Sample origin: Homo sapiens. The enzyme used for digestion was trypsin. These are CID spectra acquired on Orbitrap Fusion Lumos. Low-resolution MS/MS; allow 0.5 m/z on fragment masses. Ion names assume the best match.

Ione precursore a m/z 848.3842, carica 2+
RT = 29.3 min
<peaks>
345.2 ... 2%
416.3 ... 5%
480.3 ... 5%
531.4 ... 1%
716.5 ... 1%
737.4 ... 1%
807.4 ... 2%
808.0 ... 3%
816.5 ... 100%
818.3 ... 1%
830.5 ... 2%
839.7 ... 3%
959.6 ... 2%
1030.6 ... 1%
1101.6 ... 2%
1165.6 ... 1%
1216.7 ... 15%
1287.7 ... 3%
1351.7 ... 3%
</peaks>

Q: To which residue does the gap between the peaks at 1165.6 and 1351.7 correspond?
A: The difference is 186.1, which corresponds to tryptophan (W), residue mass 186.1.

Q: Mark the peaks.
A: b1 345.2 | y4 480.3 | b2 531.4 | b4 716.5 | y7 737.4 | b5 830.5 | precursor-H2O^2+ 839.7 | b6 959.6 | b7 1030.6 | b8 1101.6 | y11 1165.6 | b9 1216.7 | b10 1287.7 | y12 1351.7

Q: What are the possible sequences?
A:
1) (tmt)-DWGQNEAADAM(ox)SR (confidence 99%)

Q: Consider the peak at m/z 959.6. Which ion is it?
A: m/z: 959.6 | Ion: b6 | Description: the first 6 residues (DWGQNE), charge 1+

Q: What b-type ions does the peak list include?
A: b1, b2, b4, b5, b6, b7, b8, b9 and b10.

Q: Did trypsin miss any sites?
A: It has none.

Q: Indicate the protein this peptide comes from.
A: DNA-directed RNA polymerase III subunit RPC1 (POLR3A, O14802), residues 670 to 682.